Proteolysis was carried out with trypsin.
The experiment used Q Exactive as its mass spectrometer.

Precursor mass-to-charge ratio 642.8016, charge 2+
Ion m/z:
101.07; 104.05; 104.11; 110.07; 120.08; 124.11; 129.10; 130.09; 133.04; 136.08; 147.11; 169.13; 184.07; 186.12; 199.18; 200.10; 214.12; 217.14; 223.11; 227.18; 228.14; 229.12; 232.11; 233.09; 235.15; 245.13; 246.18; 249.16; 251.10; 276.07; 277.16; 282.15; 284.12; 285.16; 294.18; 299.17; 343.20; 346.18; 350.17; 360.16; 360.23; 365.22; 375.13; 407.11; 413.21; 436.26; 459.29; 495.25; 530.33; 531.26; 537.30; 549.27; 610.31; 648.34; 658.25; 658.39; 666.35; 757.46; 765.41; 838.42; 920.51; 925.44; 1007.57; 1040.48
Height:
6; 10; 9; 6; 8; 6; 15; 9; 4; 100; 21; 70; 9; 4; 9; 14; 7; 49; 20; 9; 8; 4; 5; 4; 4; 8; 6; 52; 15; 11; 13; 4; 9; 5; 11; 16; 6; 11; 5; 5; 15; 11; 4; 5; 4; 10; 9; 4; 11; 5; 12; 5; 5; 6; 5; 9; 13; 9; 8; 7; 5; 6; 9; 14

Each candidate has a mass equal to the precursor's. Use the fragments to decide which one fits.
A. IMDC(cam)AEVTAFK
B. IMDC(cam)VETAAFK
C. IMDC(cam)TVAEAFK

B, sequence IMDC(cam)VETAAFK. b and y ions matched in the spectrum: 8 for A, 11 for B and 8 for C.

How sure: 0.99
Fragment matches:
104.05: imm. M
120.08: imm. F
129.10: y1-H2O+
130.09: y1-NH3+
133.04: imm. C(cam)
147.11: y1+
217.14: a2+
245.13: b2+
277.16: y2-NH3+
294.18: y2+
360.16: b3+
365.22: y3+
375.13: int(DC(cam)V)
407.11: int(MDC(cam))
436.26: y4+
537.30: y5+
648.34: y6-H2O+
666.35: y6+
765.41: y7+
925.44: y8+
1040.48: y9+